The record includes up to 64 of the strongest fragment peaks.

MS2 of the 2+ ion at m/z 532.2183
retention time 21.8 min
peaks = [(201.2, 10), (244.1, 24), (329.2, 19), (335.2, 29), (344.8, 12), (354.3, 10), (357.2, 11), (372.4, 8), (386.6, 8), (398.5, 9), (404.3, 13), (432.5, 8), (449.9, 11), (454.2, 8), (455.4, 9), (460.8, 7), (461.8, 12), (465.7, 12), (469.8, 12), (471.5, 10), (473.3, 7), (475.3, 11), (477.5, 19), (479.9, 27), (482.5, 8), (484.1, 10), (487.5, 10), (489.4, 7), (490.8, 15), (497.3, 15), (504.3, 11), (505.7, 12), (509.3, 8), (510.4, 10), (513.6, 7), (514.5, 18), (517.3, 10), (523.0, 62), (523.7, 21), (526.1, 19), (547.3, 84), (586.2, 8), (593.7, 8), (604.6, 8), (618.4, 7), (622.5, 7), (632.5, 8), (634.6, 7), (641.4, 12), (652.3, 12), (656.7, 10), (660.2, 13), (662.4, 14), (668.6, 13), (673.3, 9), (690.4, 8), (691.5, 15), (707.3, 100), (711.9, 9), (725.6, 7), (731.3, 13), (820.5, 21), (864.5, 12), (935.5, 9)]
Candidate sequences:
* AGDIC(+57.02)PDC(+57.02)R [almost certain]
Mods: carbamidomethylation on C5 and carbamidomethylation on C8 | Molecular formula: C40H66N14O16S2 | Monoisotopic mass: 1062.4223 Da | Share of listed intensity explained: 39% | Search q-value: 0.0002
Marked peaks:
  335.2 y2
  547.3 y4
  707.3 y5
  354.3 y5^2+
  820.5 y6
  935.5 y7
  244.1 b3
  357.2 b4
  517.3 b5
  329.2 a4
  523.0 prec-18^2+

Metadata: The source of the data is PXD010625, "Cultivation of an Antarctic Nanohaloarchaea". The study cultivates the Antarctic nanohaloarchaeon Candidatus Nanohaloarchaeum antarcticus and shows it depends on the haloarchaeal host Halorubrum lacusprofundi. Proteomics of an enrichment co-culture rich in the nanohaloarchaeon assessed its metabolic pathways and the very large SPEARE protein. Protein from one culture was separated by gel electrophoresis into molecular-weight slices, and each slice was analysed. Conditions of this sample: run type: fraction series; organism: Candidatus Nanohaloarchaeum antarcticus with Halorubrum lacusprofundi (enrichment co-culture); material: cells (whole cell protein extract); extract: SDS-PAGE gel slice, in-gel trypsin digest; fraction: gel slice 52-95 kDa. The sample was digested using trypsin. Run on Orbitrap Fusion Lumos. Expect fragment mass errors of up to 0.5 m/z.